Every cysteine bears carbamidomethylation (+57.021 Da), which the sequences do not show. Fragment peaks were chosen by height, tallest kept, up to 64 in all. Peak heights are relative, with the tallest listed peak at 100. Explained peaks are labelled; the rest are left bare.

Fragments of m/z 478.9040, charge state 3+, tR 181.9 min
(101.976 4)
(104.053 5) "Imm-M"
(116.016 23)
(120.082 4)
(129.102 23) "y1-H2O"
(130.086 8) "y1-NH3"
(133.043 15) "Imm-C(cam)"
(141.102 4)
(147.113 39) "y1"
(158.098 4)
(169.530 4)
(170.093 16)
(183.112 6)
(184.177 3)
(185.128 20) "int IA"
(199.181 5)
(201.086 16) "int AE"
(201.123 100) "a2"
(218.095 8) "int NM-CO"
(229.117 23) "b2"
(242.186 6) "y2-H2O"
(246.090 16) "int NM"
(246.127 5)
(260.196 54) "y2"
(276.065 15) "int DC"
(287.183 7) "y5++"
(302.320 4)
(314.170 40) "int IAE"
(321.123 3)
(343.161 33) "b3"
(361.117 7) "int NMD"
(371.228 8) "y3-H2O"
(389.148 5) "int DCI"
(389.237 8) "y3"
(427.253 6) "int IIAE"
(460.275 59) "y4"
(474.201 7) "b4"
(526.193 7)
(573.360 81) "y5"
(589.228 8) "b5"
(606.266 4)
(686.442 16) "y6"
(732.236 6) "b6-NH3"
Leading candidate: DLNMDCIIAEIK (confident)
Mods: only the fixed ones; Chemical formula: C60H103N15O21S2; Theoretical neutral mass: 1433.6894 Da; Error: +0.5 ppm; Intensity explained: 87%; Bonds covered: 10 of 11; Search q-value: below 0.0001

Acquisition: The material is from Homo sapiens. Experimental condition: material: tumor tissue; clinical group: adamantinomatous craniopharyngioma. The protease here was trypsin. Instrument: Q Exactive Plus (fragmentation by HCD).